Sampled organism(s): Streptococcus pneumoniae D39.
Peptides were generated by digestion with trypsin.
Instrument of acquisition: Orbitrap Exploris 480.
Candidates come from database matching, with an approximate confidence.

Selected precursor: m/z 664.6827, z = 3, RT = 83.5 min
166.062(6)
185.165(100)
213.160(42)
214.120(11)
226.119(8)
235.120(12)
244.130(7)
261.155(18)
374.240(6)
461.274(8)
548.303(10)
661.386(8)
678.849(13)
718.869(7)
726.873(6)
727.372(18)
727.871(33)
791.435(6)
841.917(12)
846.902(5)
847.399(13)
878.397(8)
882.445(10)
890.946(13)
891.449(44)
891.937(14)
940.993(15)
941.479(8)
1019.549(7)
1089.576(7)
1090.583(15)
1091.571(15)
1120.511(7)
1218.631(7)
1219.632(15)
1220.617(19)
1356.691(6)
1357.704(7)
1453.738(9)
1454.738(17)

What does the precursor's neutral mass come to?
1991.026 Da, which is the difference m/z − 1.00728 multiplied by 3.

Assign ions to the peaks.
* 261.16 = y2 +NK
* 374.24 = y3 +L
* 461.27 = y4 +S
* 548.30 = y5 +S
* 661.39 = y6 +L
* 1089.58 = y10
* 1218.63 = y11 +E
* 726.87 = y13^2+ +PH
* 213.16 = b2 +IV
* 244.13 = y2-NH3
* 185.17 = a2

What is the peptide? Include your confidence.
IVVNNPHEADIELSSLNK
ID confidence: secure